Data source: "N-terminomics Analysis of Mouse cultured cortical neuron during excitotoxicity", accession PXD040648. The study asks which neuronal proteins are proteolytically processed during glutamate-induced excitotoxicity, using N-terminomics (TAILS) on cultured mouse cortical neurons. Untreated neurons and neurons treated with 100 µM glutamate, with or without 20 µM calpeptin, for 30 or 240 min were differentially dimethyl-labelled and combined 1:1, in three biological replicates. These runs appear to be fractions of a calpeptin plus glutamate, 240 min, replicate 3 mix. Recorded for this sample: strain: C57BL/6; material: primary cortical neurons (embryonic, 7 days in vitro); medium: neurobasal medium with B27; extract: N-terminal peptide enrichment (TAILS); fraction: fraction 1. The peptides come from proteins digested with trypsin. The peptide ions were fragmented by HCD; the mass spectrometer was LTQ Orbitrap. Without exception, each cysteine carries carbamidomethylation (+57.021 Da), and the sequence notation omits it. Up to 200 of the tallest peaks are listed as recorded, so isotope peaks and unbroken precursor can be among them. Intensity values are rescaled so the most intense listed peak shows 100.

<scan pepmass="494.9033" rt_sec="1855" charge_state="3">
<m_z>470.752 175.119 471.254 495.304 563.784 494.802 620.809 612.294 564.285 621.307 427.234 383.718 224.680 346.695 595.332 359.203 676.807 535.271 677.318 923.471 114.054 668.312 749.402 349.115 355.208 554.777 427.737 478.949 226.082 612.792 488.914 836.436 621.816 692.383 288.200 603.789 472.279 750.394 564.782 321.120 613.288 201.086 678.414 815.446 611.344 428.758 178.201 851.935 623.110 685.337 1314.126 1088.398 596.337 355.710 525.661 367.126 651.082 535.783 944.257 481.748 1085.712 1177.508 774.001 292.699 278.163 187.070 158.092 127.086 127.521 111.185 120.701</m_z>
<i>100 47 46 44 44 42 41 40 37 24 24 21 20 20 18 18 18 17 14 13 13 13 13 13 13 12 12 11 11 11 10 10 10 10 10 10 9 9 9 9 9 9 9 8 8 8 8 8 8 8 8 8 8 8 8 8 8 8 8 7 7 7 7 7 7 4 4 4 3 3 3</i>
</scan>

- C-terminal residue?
  Residue: arginine (R).

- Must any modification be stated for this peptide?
  Yes, the peptide bears acetylation on the N-terminus.

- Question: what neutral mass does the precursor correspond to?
  From (m/z − 1.00728) × 3 we get 1481.688 Da.

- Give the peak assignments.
  - b(1), 114.054
- y(1)-NH3, 158.092
- y(1), 175.119
- internal GE, 187.070
- y(6)-NH3²⁺, 346.695
- y(6)²⁺, 355.208
- y(6)²⁺ 13C, 355.710
- y(3), 359.203
- y(7)²⁺, 383.718
- y(8)²⁺, 427.234
- y(8)²⁺ 13C, 427.737
- y(9)²⁺, 470.752
- y(9)²⁺ 13C, 471.254
- y(10)²⁺, 535.271
- y(11)-H2O²⁺, 554.777
- y(11)²⁺, 563.784
- y(11)²⁺ 13C, 564.285
- y(11)²⁺ 13C2, 564.782
- y(5)-NH3, 595.332
- y(5)-NH3 13C, 596.337
- y(12)-NH3²⁺, 612.294
- y(12)-NH3²⁺ 13C, 612.792
- y(12)-NH3²⁺ 13C2, 613.288
- y(12)²⁺, 620.809
- y(12)²⁺ 13C, 621.307
- y(13)-NH3²⁺, 676.807
- y(13)²⁺, 685.337
- y(6)-NH3, 692.383
- y(7)-NH3, 749.402
- y(8)-NH3, 836.436
- y(9)-NH3, 923.471

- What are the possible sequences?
  1. [Acetyl]-AENGESSGPPRPSR 0.99

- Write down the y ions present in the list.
  y1, y3, y6, y7, y8, y9, y10, y11, y12 and y13.

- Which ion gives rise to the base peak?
  m/z 470.752 represents y(9)²⁺, namely the last 9 residues (SSGPPRPSR), charge 2+.

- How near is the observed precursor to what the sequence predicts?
  The computed m/z is 494.9026; the error is therefore +1.5 ppm.

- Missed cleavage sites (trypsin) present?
  No missed cleavages.